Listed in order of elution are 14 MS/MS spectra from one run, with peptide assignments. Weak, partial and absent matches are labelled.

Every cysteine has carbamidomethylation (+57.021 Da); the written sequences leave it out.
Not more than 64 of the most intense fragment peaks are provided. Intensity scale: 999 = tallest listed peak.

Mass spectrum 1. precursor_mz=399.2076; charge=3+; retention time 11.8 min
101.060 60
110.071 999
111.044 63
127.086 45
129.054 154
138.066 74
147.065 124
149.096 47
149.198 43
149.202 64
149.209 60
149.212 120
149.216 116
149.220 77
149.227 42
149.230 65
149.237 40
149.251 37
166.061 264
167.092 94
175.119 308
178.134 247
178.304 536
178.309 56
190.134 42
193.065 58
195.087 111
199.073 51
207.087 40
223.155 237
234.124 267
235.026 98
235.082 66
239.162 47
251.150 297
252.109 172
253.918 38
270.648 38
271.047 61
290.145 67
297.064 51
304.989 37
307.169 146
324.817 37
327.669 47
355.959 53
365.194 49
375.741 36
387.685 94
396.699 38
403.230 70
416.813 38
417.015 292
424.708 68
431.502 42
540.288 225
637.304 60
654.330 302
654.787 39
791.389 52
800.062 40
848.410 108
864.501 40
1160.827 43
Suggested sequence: LHPGHNHLDR - almost certain, 99%
Bonds covered: 8 of 9 | Termini: one end was not made by the enzyme
Identified fragments: 110.071 H immonium | 175.119 y1 | 223.155 a2 | 251.150 b2 | 270.648 y4(2+) | 290.145 y2 | 327.669 y5(2+) | 365.194 internal NHL | 387.685 y6-17(2+) | 403.230 y3 | 424.708 y7(2+) | 540.288 y4 | 637.304 y5-17 | 654.330 y5 | 791.389 y6 | 848.410 y7

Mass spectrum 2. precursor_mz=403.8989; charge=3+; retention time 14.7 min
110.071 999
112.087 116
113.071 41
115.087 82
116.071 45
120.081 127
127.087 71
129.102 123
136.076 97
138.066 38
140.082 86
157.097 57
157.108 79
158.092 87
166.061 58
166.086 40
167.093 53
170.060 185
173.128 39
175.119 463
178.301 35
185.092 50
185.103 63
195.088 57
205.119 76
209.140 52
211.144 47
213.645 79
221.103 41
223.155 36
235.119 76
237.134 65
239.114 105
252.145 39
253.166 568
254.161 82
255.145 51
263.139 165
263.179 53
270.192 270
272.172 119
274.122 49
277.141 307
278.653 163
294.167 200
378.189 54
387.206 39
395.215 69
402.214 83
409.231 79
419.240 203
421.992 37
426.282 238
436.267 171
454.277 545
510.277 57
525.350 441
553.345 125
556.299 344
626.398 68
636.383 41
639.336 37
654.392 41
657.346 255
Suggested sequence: IRPSVTHRPF - almost certain, 99%
Bonds covered: 7 of 9 | Termini: one end was not made by the enzyme
Identified fragments: 110.071 H immonium | 112.087 R-17 immonium | 120.081 F immonium | 127.087 b2-17(2+) | 157.097 internal PS-28 | 166.086 y1 | 175.119 b3-18(2+) | 185.092 internal PS | 221.103 internal TH-18 | 239.114 internal TH | 253.166 b2-17 | 254.161 internal RP | 263.139 y2 | 270.192 b2 | 278.653 y4(2+) | 294.167 internal HR | 395.215 internal THR | 402.214 y3-17 | 419.240 y3 | 426.282 a4 | 436.267 b4-18 | 454.277 b4 | 525.350 a5 | 553.345 b5 | 556.299 y4 | 626.398 a6 | 636.383 b6-18 | 639.336 y5-18 | 654.392 b6 | 657.346 y5

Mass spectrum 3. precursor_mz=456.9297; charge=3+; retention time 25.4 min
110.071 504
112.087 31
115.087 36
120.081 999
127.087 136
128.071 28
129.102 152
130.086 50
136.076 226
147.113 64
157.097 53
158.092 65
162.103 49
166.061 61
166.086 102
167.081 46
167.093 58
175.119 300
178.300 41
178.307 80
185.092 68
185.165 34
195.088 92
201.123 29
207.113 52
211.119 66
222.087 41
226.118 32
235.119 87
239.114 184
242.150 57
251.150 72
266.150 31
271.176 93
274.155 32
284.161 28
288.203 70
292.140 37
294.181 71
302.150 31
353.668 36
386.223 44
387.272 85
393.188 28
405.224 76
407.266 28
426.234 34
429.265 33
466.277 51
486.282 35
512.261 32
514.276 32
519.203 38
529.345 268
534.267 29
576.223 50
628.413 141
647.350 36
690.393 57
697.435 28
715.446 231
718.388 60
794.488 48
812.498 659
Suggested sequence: FK[Carbamyl]THPSVAAVLR - highly likely, 85%; else something unlisted - less likely, 15%
Bonds covered: 7 of 11
Identified fragments: 110.071 H immonium | 112.087 R-17 immonium | 120.081 F immonium | 157.097 internal PS-28 | 158.092 y1-17 | 167.081 internal PS-18 | 175.119 y1 | 185.092 internal PS | 211.119 internal TH-28 | 235.119 internal HP | 239.114 internal TH | 242.150 internal VAA | 266.150 internal PSV-18 | 271.176 y2-17 | 284.161 internal PSV | 288.203 y2 | 302.150 b2-17 | 387.272 y3 | 426.234 internal PSVAA | 466.277 y9-18(2+) | 529.345 y5 | 628.413 y6 | 697.435 y7-18 | 715.446 y7 | 794.488 y8-18 | 812.498 y8

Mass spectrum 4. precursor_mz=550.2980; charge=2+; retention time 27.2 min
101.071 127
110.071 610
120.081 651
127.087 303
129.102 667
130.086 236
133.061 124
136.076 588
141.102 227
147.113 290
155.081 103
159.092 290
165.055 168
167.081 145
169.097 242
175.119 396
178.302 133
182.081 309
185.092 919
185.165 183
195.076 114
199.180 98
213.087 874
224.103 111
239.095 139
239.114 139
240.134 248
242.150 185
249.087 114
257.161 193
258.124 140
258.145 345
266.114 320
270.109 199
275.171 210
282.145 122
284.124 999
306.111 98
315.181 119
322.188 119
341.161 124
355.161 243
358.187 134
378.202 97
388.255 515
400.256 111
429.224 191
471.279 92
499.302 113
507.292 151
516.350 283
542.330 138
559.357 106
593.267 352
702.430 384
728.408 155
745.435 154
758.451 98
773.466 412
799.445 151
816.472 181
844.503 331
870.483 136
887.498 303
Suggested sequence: DPAAWK[Carbamyl]LQK - highly likely, 90%
Bonds covered: 7 of 8
Identified fragments: 101.071 Q immonium | 129.102 y1-18 | 130.086 y1-17 | 141.102 internal PA-28 | 147.113 y1 | 159.092 W immonium | 169.097 internal PA | 185.092 a2 | 195.076 b2-18 | 213.087 b2 | 240.134 internal PAA | 242.150 internal LQ | 257.161 y2-18 | 258.124 internal AW | 258.145 y2-17 | 266.114 b3-18 | 275.171 y2 | 284.124 b3 | 355.161 b4 | 358.187 internal WK[Carbamyl] | 388.255 y3 | 429.224 internal AWK[Carbamyl] | 542.330 y4-17 | 559.357 y4 | 728.408 y5-17 | 745.435 y5 | 799.445 y6-17 | 816.472 y6 | 870.483 y7-17

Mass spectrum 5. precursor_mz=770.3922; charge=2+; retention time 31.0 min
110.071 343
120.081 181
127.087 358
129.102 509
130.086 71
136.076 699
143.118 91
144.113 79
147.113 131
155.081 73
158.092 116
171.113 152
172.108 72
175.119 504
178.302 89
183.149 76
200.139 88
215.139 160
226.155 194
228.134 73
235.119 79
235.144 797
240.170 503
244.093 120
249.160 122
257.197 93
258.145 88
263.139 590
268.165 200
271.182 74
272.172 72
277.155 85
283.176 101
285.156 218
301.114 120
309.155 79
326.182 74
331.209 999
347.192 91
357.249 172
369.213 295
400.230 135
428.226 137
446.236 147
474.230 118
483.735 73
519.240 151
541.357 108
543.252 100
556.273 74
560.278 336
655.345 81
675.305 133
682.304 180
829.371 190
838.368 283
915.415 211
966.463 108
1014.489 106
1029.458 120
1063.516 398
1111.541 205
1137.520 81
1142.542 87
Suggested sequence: VYLTPKYDNN[Deamidated]GVR - almost certain, 98%
Bonds covered: 9 of 12
Identified fragments: 136.076 Y immonium | 158.092 y1-17 | 175.119 y1 | 215.139 internal LT | 226.155 internal PK | 235.144 a2 | 249.160 internal YL-28 | 263.139 b2 | 277.155 internal YL | 331.209 y3 | 428.226 y4-18 | 446.236 y4 | 483.735 y8(2+) | 543.252 y5-17 | 560.278 y5 | 675.305 y6 | 838.368 y7 | 966.463 y8 | 1063.516 y9

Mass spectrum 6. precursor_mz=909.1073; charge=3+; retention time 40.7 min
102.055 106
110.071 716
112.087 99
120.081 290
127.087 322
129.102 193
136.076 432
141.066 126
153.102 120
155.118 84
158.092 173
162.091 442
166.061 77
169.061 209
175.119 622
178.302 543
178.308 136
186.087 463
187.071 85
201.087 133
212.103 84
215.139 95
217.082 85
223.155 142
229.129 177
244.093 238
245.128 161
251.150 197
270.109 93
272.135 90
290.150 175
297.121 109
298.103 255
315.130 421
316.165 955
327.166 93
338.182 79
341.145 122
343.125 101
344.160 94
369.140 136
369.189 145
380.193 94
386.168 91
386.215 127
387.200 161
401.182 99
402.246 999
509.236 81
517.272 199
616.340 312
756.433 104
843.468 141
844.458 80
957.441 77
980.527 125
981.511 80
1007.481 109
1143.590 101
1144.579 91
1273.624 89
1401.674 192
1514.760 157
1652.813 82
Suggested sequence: no reliable match

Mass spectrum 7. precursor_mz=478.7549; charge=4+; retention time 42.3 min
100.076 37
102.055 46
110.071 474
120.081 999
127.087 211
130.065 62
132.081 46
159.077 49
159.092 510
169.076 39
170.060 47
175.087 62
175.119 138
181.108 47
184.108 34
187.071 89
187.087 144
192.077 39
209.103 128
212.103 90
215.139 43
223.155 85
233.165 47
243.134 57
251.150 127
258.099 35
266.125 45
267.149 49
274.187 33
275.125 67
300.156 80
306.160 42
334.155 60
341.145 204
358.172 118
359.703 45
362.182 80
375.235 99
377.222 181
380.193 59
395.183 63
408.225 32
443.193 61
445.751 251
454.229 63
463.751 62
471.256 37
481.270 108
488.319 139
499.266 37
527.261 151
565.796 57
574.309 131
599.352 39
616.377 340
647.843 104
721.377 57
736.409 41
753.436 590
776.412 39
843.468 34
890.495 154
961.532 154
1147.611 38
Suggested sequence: [Carbamyl]-KGELFFWAHHQLTVR - more likely than not, 70%; else K[Carbamyl]GELFFWAHHQLTVR - less likely, 20%
The doubt is over which residue is modified.
Identified fragments for the leading candidate: 102.055 E immonium | 110.071 H immonium | 120.081 F immonium | 159.077 internal GE-28 | 159.092 W immonium | 175.119 y1 | 181.108 internal AH-28 | 187.071 internal GE | 209.103 internal AH | 212.103 b2-17 | 215.139 internal LT | 243.134 internal EL | 266.125 internal HQ | 274.187 y2 | 275.125 internal HH | 300.156 internal GEL | 306.160 internal FW-28 | 334.155 internal FW | 341.145 b3-17 | 358.172 b3 | 375.235 y3 | 377.222 y6(2+) | 395.183 internal WAH | 408.225 internal LFF | 445.751 y7(2+) | 454.229 b4-17 | 471.256 b4 | 481.270 y8(2+) | 488.319 y4 | 565.796 y9-17(2+) | 574.309 y9(2+) | 599.352 y5-17 | 616.377 y5 | 647.843 y10(2+) | 721.377 y11(2+) | 736.409 y6-17 | 753.436 y6 | 890.495 y7 | 961.532 y8 | 1147.611 y9

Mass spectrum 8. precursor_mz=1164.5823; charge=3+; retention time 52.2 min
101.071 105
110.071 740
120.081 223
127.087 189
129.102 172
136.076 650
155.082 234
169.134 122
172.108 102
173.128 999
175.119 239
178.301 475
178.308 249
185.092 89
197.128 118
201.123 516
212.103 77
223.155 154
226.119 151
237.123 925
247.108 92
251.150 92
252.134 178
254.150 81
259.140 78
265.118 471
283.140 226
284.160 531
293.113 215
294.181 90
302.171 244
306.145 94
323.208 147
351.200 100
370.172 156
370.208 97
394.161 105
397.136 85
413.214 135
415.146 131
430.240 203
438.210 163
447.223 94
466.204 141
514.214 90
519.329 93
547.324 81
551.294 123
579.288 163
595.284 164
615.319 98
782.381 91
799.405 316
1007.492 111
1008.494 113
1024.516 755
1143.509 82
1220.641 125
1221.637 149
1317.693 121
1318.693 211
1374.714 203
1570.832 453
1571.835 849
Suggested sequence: SITYEAGSDTGFIAEGAHIPVGPPVPGAPSGQPTGR isolated at M+1 - highly likely, 90%
Bonds covered: 11 of 35
Identified fragments: 101.071 Q immonium | 110.071 H immonium | 120.081 F immonium | 127.087 internal GP-28 | 136.076 Y immonium | 155.082 internal GP | 169.134 internal PV-28 | 173.128 a2 | 175.119 y1 | 185.092 internal PS | 197.128 internal PV | 201.123 b2 | 223.155 internal HI-28 | 226.119 internal QP | 237.123 internal TY-28 | 247.108 internal TY-18 | 251.150 internal HI | 252.134 internal GPP | 254.150 internal PVG | 265.118 internal TY | 283.140 internal GQP | 284.160 b3-18 | 293.113 internal YE | 294.181 internal PPV | 302.171 b3 | 306.145 internal TGF | 351.200 internal PVGP | 370.172 internal PSGQ | 394.161 internal TYE | 413.214 y4-17 | 430.240 y4 | 447.223 b4-18 | 547.324 internal PVGPPV | 615.319 y6 | 782.381 y8-17 | 799.405 y8 | 1007.492 y11-17 | 1008.494 y11-17+i | 1024.516 y11 | 1220.641 y13 | 1221.637 y13+i | 1317.693 y14 | 1318.693 y14+i | 1374.714 y15 | 1570.832 y17 | 1571.835 y17+i

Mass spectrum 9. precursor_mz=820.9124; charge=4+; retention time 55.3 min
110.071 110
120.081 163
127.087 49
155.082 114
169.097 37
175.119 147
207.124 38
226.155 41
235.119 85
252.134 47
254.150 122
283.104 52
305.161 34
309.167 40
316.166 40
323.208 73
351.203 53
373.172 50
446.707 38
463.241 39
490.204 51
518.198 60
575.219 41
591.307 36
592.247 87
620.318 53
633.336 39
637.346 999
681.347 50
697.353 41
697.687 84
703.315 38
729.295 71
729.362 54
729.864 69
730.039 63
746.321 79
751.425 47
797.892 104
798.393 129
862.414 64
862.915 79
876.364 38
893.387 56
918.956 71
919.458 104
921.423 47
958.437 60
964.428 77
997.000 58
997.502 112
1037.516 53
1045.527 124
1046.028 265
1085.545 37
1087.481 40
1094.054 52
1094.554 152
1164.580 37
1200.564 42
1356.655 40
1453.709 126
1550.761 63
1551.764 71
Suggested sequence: QGDPHGK[Carbamyl]FALPPGVLEHFETATRDPAFFR - about even, 40%; else something unlisted - about even, 60%
Identified fragments: 110.071 H immonium | 120.081 F immonium | 127.087 internal PG-28 | 155.082 internal PG | 169.097 internal PA | 175.119 y1 | 207.124 internal PH-28 | 235.119 internal PH | 252.134 internal PPG | 254.150 internal PGV | 283.104 b3-18 | 305.161 y2-17 | 316.166 internal PAF | 351.203 internal PPGV | 373.172 b7-18(2+) | 446.707 b8-18(2+) | 463.241 internal PHGK[Carbamyl] | 518.198 b5-17 | 575.219 b6-17 | 591.307 y10(2+) | 592.247 b6 | 620.318 y5-17 | 633.336 internal PGVLEH | 637.346 y5 | 681.347 internal PHGK[Carbamyl]FA | 697.353 y18(3+) | 697.687 y18(3+)+i | 729.362 y12(2+) | 729.864 y12(2+)+i | 746.321 b7-17 | 797.892 y13(2+) | 798.393 y13(2+)+i | 862.414 y14(2+) | 862.915 y14(2+)+i | 893.387 b8-17 | 918.956 y15(2+) | 919.458 y15(2+)+i | 964.428 b9-17 | 997.000 y17(2+) | 997.502 y17(2+)+i | 1045.527 y18(2+) | 1046.028 y18(2+)+i | 1085.545 y19-17(2+) | 1094.054 y19(2+) | 1164.580 y10-17

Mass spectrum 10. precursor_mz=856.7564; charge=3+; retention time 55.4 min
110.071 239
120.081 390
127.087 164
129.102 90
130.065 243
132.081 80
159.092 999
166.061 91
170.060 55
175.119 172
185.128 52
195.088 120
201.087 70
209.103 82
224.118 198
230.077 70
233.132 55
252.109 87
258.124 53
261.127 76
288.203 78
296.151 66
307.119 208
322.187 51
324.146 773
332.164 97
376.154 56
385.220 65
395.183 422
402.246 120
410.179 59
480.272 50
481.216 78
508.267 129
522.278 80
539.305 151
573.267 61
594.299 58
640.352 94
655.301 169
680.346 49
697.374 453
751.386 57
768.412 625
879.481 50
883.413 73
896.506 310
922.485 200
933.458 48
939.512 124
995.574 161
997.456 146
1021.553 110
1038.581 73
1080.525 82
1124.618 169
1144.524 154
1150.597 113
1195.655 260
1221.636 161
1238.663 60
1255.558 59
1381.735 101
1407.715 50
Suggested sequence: WHAIM[Oxidation]IDNFWAEVK[Carbamyl]AGTHNIR - highly likely, 85%; else something unlisted - less likely, 15%
Bonds covered: 17 of 20
Identified fragments: 110.071 H immonium | 120.081 F immonium | 159.092 W immonium | 175.119 y1 | 185.128 internal AI | 201.087 internal AE | 209.103 internal HA | 230.077 internal DN | 233.132 internal IM[Oxidation]-28 | 252.109 internal HN | 258.124 internal WA | 261.127 internal IM[Oxidation] | 288.203 y2 | 296.151 a2 | 322.187 internal HAI | 324.146 b2 | 332.164 internal AIM[Oxidation] | 376.154 internal M[Oxidation]ID | 385.220 y3-17 | 395.183 b3 | 402.246 y3 | 410.179 internal GTHN | 480.272 a4 | 508.267 b4 | 522.278 y4-17 | 539.305 y4 | 640.352 y5 | 655.301 b5 | 680.346 y6-17 | 697.374 y6 | 751.386 y7-17 | 768.412 y7 | 883.413 b7 | 922.485 y8-17 | 933.458 b8-64 | 939.512 y8 | 997.456 b8 | 1021.553 y9-17 | 1038.581 y9 | 1080.525 b9-64 | 1144.524 b9 | 1150.597 y10-17 | 1221.636 y11-17 | 1238.663 y11 | 1407.715 y12-17

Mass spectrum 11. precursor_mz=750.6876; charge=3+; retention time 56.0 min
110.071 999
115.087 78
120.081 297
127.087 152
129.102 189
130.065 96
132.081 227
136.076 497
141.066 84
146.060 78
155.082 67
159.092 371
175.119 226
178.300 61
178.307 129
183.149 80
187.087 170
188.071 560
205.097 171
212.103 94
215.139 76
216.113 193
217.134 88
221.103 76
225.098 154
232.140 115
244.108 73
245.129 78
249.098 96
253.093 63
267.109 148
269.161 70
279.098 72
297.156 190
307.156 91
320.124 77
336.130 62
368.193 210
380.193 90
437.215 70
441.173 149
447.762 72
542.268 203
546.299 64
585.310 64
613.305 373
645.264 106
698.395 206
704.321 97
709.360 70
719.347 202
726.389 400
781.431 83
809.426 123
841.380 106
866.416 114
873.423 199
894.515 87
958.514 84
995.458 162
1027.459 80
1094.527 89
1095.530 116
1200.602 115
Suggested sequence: QRQEALM[Oxidation]LYDVLEHSTDW - highly likely, 90%
Bonds covered: 7 of 17 | Termini: one end was not made by the enzyme
Identified fragments: 110.071 H immonium | 136.076 Y immonium | 159.092 W immonium | 187.087 y1-18 | 205.097 y1 | 307.156 b5(2+) | 320.124 y2 | 380.193 internal LEH | 437.215 b7(2+) | 441.173 internal HSTD | 542.268 b4 | 585.310 a5 | 613.305 b5 | 645.264 y5 | 698.395 a6 | 709.360 b6-17 | 726.389 b6 | 809.426 b7-64 | 873.423 b7 | 1200.602 b10-64

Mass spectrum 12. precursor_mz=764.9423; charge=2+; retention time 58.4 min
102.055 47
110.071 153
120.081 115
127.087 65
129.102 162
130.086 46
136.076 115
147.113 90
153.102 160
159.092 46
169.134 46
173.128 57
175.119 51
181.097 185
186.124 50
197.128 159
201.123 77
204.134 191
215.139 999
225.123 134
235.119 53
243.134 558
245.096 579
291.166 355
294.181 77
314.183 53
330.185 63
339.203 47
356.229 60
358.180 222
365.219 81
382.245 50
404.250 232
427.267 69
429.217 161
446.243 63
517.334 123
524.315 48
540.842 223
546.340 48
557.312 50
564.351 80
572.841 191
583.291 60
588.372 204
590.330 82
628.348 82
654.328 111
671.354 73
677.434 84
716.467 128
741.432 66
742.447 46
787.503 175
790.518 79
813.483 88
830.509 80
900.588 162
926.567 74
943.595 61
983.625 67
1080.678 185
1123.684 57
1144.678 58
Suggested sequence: none found

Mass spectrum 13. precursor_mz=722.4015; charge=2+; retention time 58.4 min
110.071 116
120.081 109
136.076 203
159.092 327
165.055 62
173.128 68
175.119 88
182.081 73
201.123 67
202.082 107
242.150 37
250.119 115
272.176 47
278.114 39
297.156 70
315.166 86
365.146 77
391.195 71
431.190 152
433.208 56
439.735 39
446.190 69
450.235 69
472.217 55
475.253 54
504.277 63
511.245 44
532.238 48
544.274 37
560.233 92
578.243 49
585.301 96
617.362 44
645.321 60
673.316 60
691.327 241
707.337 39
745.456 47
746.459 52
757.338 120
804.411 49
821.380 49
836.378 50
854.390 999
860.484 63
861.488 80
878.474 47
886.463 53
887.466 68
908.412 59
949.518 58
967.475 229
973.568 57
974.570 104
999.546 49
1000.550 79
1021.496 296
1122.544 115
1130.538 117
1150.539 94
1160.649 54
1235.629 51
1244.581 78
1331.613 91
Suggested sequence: no reliable match

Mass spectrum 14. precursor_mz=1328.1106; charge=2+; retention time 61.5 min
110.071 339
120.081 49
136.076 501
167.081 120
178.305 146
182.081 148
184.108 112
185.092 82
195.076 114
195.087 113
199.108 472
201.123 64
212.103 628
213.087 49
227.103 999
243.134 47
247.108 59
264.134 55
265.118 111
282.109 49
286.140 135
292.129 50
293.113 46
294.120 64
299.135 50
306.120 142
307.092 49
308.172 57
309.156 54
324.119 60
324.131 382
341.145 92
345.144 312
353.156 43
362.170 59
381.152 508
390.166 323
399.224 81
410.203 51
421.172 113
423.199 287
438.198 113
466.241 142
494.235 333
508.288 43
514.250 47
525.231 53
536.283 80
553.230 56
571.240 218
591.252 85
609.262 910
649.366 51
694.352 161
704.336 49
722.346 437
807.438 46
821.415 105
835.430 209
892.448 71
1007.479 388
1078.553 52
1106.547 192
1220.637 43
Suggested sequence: DAHGIDILGDVIESSTYSPNPEYY - almost certain, 99%
Bonds covered: 12 of 23 | Termini: one end was not made by the enzyme
Identified fragments: 110.071 H immonium | 136.076 Y immonium | 167.081 internal SP-18 | 182.081 y1 | 184.108 internal PN-28 | 185.092 internal SP | 195.087 internal HG | 199.108 internal PE-28 | 212.103 internal PN | 227.103 internal PE | 243.134 internal IE | 247.108 internal TY-18 | 265.118 internal TY | 286.140 internal GID | 293.113 internal EY | 299.135 internal SPN | 306.120 b3-18 | 308.172 internal HGI | 309.156 internal PNP | 324.131 b3 | 341.145 internal NPE | 345.144 y2 | 353.156 a4 | 381.152 b4 | 390.166 internal PEY | 399.224 internal GIDI | 423.199 internal HGID | 438.198 internal PNPE | 466.241 a5 | 494.235 b5 | 553.230 y4-18 | 571.240 y4 | 591.252 b6-18 | 609.262 b6 | 694.352 a7 | 704.336 b7-18 | 722.346 b7 | 807.438 a8 | 835.430 b8 | 892.448 b9 | 1007.479 b10 | 1078.553 a11 | 1106.547 b11

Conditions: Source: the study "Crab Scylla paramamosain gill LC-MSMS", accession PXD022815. Organism: Scylla paramamosain. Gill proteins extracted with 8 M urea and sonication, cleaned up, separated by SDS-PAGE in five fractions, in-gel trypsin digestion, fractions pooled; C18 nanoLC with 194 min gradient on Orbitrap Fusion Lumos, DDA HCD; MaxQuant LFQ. Digested with trypsin. Measured on Orbitrap Fusion Lumos (HCD).